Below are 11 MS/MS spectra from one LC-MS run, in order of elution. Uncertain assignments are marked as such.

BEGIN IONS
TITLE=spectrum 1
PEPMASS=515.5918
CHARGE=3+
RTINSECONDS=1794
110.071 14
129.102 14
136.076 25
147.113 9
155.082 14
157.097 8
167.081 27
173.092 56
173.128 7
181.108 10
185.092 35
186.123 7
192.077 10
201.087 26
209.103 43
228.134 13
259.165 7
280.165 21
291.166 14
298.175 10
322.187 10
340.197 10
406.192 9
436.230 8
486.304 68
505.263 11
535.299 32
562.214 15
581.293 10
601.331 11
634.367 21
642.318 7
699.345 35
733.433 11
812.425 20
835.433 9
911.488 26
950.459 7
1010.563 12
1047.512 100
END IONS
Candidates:
- AEPSIPDAYDPNKK	0.99
Modified residues: none | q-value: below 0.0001 | Species: Sordaria macrospora | Measured neutral mass: 1543.754 Da
Fragment annotation:
129.102  y1-H2O
136.076  imm. Y
147.113  y1
173.092  a2
201.087  b2
280.165  PSI-H2O internal
298.175  PSI internal
340.197  PNK internal
486.304  y4
562.214  PDAYD internal
581.293  PSIPDA internal
601.331  y5
835.433  y7
950.459  y8
1047.512  y9

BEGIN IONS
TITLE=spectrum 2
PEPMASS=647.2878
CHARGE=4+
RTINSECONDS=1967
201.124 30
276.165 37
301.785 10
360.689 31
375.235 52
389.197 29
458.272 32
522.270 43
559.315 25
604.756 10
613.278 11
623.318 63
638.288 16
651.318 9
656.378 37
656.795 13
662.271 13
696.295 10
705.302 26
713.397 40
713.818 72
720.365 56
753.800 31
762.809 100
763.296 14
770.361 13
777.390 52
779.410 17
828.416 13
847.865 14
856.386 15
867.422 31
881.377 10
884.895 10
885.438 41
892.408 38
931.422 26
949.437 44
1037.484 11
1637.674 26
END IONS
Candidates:
- DLEHRKS(ph)FDDSNLGDGPTM(ox)VTR	0.95
Modified residues: phosphorylation on S7 and oxidation on M19 | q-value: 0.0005 | Species: Sordaria macrospora | Measured neutral mass: 2585.122 Da
Fragment annotation:
201.124  a2
276.165  y2
360.689  y6²⁺
375.235  y3
389.197  y7²⁺
458.272  y4-CH4SO
522.270  y4
559.315  y5-CH4SO
604.756  b9²⁺
613.278  b10-H3PO4²⁺
623.318  y5
651.318  b5
656.795  b11-H3PO4²⁺
662.271  b10²⁺
713.818  b12-H3PO4²⁺
720.365  y6
753.800  b12-H2O²⁺
762.809  b12²⁺
770.361  b13-H3PO4²⁺
777.390  y7
779.410  b6
828.416  y8-CH4SO
847.865  b14²⁺
856.386  b15-H3PO4²⁺
884.895  b16-H3PO4²⁺
885.438  y9-CH4SO
892.408  y8
931.422  y9-H2O
949.437  y9
1637.674  b13

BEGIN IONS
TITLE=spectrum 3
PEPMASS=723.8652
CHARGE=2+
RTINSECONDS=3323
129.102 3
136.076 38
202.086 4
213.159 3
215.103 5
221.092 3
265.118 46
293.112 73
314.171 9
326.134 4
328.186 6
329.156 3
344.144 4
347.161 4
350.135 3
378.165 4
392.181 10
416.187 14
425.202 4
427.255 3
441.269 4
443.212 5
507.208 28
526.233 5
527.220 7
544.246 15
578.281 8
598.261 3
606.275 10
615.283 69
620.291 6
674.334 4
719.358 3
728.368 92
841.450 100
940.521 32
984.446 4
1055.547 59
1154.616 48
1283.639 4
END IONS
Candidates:
- YEVDVILAQSD(-h2o)GR	0.75
- YEVDVILAQS(-h2o)DGR	0.10
Too few site-determining ions to place the modification firmly.
Species: Sordaria macrospora | Measured neutral mass: 1445.716 Da
Fragment annotation for the first candidate:
136.076  imm. Y
213.159  VI internal
215.103  VD internal
265.118  a2
293.112  b2
314.171  VDV internal
326.134  EVD-H2O internal
328.186  DVI internal
329.156  y3
344.144  EVD internal
392.181  b3
416.187  y4
427.255  VDVI internal
441.269  DVIL internal
443.212  EVDV internal
507.208  b4
526.233  y5-H2O
527.220  y5-NH3
544.246  y5
578.281  a5
598.261  y6-NH3
606.275  b5
615.283  y6
719.358  b6
728.368  y7
841.450  y8
940.521  y9
1055.547  y10
1154.616  y11

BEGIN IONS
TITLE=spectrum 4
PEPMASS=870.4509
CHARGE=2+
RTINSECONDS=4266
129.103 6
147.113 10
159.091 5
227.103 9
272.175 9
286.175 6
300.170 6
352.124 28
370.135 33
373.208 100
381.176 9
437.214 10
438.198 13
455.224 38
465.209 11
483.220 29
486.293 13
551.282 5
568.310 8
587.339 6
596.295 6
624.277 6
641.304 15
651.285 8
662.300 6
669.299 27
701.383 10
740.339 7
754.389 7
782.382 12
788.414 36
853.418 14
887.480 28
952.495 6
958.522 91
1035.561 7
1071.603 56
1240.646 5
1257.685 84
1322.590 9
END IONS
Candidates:
- D(-h2o)GTGGIWIAVSNTLPEK	0.70
- DGT(-h2o)GGIWIAVSNTLPEK	0.15
- something else	0.15
Too few site-determining ions to place the modification firmly.
Species: Sordaria macrospora | Measured neutral mass: 1738.887 Da
Fragment annotation for the first candidate:
129.103  y1-H2O
147.113  y1
159.091  imm. W
227.103  PE internal
272.175  IW-CO internal
300.170  IW internal
352.124  b5-H2O
370.135  b5
373.208  y3
455.224  a6
465.209  b6-H2O
483.220  b6
486.293  y4
587.339  y5
641.304  a7
651.285  b7-H2O
669.299  b7
701.383  y6
754.389  a8
782.382  b8
788.414  y7
853.418  b9
887.480  y8
952.495  b10
958.522  y9
1071.603  y10
1240.646  y11-NH3
1257.685  y11

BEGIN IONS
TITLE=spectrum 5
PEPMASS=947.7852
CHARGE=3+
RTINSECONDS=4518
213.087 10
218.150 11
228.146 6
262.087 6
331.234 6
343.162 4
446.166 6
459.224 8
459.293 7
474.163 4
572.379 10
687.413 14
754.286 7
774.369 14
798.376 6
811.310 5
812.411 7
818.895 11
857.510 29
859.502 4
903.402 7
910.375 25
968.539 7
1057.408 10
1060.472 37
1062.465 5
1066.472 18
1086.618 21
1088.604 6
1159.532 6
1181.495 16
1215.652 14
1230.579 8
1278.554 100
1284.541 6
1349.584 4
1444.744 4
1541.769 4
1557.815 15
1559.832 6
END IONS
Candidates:
- RAS(ph)SSANGVM(ox)NINDLETQGIDLQIAK	0.35
- RASSS(ph)ANGVM(ox)NINDLETQGIDLQIAK	0.30
- RASS(ph)SANGVM(ox)NINDLETQGIDLQIAK	0.30
Too few site-determining ions to place the modification firmly.
Species: Sordaria macrospora | Measured neutral mass: 2840.334 Da
Fragment annotation for the first candidate:
218.150  y2
228.146  b2
262.087  M(ox)N internal
331.234  y3
343.162  IND internal
459.293  y4
572.379  y5
687.413  y6
754.286  b7
811.310  b8
812.411  b9-H3PO4
857.510  y8
910.375  b9
968.539  y9-NH3
1057.408  b10
1086.618  y10
1215.652  y11
1284.541  b12
1557.815  y14

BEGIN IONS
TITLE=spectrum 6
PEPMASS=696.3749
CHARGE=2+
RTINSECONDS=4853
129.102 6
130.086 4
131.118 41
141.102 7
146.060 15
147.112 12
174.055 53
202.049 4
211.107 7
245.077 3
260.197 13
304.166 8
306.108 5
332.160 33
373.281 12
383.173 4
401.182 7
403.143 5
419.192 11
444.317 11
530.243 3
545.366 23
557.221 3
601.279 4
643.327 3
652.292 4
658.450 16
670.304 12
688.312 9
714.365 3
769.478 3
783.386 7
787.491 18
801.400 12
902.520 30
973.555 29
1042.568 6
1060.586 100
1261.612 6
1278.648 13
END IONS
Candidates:
- LW(diox)SADEITALLK	0.90
Modified residues: dioxidation on W2 | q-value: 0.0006 | Species: Sordaria macrospora | Measured neutral mass: 1390.735 Da
Fragment annotation:
129.102  y1-H2O
130.086  y1-NH3
147.112  y1
245.077  DE internal
260.197  y2
304.166  a2
306.108  W(diox)S internal
332.160  b2
373.281  y3
401.182  b3-H2O
403.143  SADE internal
419.192  b3
444.317  y4
545.366  y5
658.450  y6
769.478  y7-H2O
787.491  y7
902.520  y8
973.555  y9
1042.568  y10-H2O
1060.586  y10
1278.648  y11

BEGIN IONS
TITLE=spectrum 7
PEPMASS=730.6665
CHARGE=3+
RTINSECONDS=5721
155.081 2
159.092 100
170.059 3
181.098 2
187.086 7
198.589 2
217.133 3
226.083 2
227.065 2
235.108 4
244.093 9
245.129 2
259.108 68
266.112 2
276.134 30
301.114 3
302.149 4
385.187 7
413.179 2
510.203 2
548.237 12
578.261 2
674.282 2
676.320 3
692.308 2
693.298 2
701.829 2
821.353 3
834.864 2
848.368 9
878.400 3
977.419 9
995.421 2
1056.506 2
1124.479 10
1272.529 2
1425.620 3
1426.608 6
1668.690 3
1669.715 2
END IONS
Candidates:
- DQGPFFEGDKPTYADFVWA	0.90
Modified residues: none | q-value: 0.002 | Species: Sordaria macrospora | Measured neutral mass: 2188.978 Da
Fragment annotation:
155.081  GP internal
159.092  imm. W
217.133  PF-CO internal
226.083  b2-H2O
227.065  b2-NH3
235.108  YA internal
244.093  b2
245.129  PF internal
276.134  y2
301.114  b3
302.149  GPF internal
548.237  PTYAD internal
578.261  PFFEG internal
674.282  b6-H2O
676.320  y12-H2O²⁺
692.308  b6
821.353  b7
834.864  b15²⁺
1668.690  b15

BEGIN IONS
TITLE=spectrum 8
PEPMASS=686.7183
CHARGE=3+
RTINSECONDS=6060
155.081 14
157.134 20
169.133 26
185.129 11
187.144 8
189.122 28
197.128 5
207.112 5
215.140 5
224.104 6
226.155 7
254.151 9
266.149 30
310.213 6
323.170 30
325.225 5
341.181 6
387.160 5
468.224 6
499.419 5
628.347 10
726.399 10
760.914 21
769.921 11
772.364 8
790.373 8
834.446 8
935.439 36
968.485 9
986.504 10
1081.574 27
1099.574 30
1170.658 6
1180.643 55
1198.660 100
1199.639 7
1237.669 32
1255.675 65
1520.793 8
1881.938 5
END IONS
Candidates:
- EAGFQTRPVLVGPVSFLALG	0.90
Modified residues: none | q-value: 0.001 | Species: Sordaria macrospora | Measured neutral mass: 2057.133 Da
Fragment annotation:
155.081  GP internal
157.134  LA-CO internal
169.133  PV-CO internal
185.129  LA internal
189.122  y2
197.128  PV internal
254.151  VGP internal
310.213  PVL internal
341.181  GPVS internal
387.160  b4-H2O
628.347  b12²⁺
726.399  b14²⁺
760.914  b15-H2O²⁺
769.921  b15²⁺
772.364  b7-H2O
790.373  b7
834.446  b16-H2O²⁺
968.485  b9-H2O
986.504  b9
1081.574  b10-H2O
1099.574  b10
1170.658  a11
1180.643  b11-H2O
1198.660  b11
1237.669  b12-H2O
1255.675  b12
1520.793  b15-H2O

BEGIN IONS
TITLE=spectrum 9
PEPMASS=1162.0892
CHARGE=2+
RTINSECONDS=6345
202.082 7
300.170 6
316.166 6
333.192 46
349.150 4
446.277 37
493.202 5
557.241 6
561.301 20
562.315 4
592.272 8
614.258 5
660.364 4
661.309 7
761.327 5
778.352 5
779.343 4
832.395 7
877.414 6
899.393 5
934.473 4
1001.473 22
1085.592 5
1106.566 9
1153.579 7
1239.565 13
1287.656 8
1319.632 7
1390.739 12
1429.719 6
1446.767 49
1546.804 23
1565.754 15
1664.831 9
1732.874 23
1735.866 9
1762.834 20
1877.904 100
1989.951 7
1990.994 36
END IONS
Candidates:
- SNFSGVWVGPSVPVEVVDLWK, carrying a sodium ion in place of a proton (+21.982 Da) at an undetermined site	0.90
Species: Sordaria macrospora | Measured neutral mass: 2322.164 Da
Fragment annotation:
202.082  b2
300.170  LW internal
316.166  y2-NH3
333.192  y2
349.150  b3
446.277  y3
493.202  b5
561.301  y4
592.272  b6
660.364  y5
761.327  b7-NH3
778.352  b7
877.414  b8
1106.566  y9
1153.579  precursor-NH3²⁺
1429.719  y13-NH3
1446.767  y13
1877.904  b18
1990.994  b19

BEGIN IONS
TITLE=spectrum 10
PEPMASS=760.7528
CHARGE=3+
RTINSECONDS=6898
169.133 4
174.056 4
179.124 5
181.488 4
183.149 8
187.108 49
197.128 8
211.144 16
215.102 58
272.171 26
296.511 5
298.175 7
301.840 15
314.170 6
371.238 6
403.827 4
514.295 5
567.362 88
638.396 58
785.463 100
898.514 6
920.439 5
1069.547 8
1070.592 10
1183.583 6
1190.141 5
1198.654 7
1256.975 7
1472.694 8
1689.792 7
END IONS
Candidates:
- DVVPLSLGVAMEGNIFAPVVPR	0.90
Modified residues: none | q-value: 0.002 | Species: Sordaria macrospora | Measured neutral mass: 2279.237 Da
Fragment annotation:
169.133  VP-CO internal
183.149  PL-CO internal
187.108  a2
197.128  VP internal
211.144  PL internal
215.102  b2
272.171  y2
298.175  PLS internal
314.170  b3
371.238  y3
567.362  y5
638.396  y6
785.463  y7
1198.654  y11

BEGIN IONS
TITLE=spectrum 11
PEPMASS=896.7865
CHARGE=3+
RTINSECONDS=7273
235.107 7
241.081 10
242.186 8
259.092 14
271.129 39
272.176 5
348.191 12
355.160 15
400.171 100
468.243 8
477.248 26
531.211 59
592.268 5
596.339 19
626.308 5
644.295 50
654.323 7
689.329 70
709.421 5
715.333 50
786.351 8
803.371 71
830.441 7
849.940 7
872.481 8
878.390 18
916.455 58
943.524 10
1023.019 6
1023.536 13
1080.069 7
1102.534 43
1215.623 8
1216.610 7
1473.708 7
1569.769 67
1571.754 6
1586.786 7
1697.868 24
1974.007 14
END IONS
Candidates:
- (fo)-IEEMLAYLKPEQLWINPDC(cam)GLK	0.90
Modified residues: formylation on the N-terminus and carbamidomethylation on C19 | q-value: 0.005 | Species: Sordaria macrospora | Measured neutral mass: 2687.338 Da
Fragment annotation:
235.107  AY internal
241.081  EE-H2O internal
242.186  y2-H2O
259.092  EE internal
271.129  b2
348.191  LAY internal
355.160  PEQ internal
400.171  b3
468.243  PEQL internal
477.248  y4
531.211  b4
644.295  b5
654.323  PEQLW internal
689.329  y6
715.333  b6
786.351  y7-NH3
803.371  y7
878.390  b7
916.455  y8
1023.019  y17²⁺
1102.534  y9
1215.623  y10
1569.769  y13
1697.868  y14
1974.007  y16

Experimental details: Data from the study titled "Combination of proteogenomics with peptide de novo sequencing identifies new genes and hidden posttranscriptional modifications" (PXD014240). Taxon: Sordaria macrospora. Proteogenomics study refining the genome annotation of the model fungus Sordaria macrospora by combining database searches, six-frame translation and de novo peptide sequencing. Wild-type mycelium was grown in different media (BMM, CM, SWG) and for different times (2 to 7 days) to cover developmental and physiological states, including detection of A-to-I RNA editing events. Digestion enzyme: trypsin.